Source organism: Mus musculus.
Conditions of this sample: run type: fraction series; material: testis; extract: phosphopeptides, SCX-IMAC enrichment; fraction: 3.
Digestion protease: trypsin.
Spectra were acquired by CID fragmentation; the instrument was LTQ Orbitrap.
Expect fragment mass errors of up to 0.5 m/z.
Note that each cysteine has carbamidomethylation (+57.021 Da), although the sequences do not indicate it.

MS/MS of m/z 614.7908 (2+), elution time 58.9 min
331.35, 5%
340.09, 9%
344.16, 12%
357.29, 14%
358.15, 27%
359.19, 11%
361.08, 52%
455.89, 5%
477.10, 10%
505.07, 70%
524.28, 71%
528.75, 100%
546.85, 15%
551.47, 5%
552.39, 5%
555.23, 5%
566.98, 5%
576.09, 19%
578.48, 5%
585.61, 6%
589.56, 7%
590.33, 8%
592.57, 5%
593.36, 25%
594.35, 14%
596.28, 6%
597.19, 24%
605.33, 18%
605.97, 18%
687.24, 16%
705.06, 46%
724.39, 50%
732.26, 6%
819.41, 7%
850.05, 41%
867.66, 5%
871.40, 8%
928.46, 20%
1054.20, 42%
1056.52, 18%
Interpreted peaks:
y2 361.08
y3 524.28
y5 724.39
y6 871.40
y7 928.46
y8 1056.52
y8^2 528.75
b3 358.15
b4 505.07
y2-17 344.16
y4-18 593.36
y7-18^2 455.89
b3-18 340.09
b6-18 687.24
a5 590.33
p-18^2 605.97
Interpretation: [Carbamyl]-EQGFLSYWR
Confidence: 90%
Could also be: none found
Modifications: carbamylation on the N-terminus | Formula: C57H77N15O16 | Error: -0.2 ppm | Matched intensity: 61% | Cleavages seen: 6 of 8 | Protein: ADP/ATP translocase 4 (Slc25a31, Q3V132) | Location: 77-85 | Observed mass: 1227.567 Da | Stretches of unproven order: L5-S6, W8-R9